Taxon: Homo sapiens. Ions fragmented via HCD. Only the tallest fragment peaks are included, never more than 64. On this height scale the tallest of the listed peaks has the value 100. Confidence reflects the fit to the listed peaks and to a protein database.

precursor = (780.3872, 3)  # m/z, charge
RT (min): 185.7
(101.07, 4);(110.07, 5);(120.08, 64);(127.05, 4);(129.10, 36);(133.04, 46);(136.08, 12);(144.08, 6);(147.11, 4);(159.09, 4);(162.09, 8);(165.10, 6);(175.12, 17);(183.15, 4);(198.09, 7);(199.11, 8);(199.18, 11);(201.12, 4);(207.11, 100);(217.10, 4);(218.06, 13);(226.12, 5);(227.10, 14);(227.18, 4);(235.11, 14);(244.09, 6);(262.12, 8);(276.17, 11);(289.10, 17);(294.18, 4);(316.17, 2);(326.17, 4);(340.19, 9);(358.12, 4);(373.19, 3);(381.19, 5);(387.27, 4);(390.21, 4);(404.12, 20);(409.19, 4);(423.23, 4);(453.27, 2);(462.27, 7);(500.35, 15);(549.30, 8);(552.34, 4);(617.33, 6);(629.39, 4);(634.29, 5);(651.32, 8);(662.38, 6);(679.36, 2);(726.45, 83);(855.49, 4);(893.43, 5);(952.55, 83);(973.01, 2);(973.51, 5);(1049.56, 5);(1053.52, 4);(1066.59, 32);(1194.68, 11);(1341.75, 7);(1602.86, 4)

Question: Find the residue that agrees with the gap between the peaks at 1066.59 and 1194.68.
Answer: It works out to 128.09, which fits lysine (K) (residue mass 128.09).

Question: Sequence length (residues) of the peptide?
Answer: It has 21 residues.

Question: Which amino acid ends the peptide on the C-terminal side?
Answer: Arginine, written R.

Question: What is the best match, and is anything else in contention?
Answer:
- SFC[+57.0215]GADVGGFFKNPEPELLVR	confident

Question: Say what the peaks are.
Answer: y1 (175.12), y3 (387.27), y4 (500.35), y5 (629.39), y6 (726.45), y7 (855.49), y8 (952.55), y9 (1066.59), y10 (1194.68), y11 (1341.75), y14 (1602.86), y18++ (973.01), b2 (235.11), y9-NH3 (1049.56), y11-H2O++ (662.38), b2-H2O (217.10), a2 (207.11), int. PE-CO (199.11), int. LL-CO (199.18), int. C[+57.0215]G (218.06), int. PE (227.10), int. LL (227.18), int. GAD (244.09), int. GGF (262.12), int. FK (276.17), int. C[+57.0215]GA (289.10), int. PEL (340.19), int. FKN (390.21), int. C[+57.0215]GAD (404.12), int. GGFF (409.19), int. PELL (453.27), int. PELLV (552.34), int. PEPELL (679.36), imm. F (120.08), imm. C(cam) (133.04), y18++ M+1 (973.51)

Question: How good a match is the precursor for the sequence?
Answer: The error is -0.8 ppm relative to the theoretical m/z of 780.3878.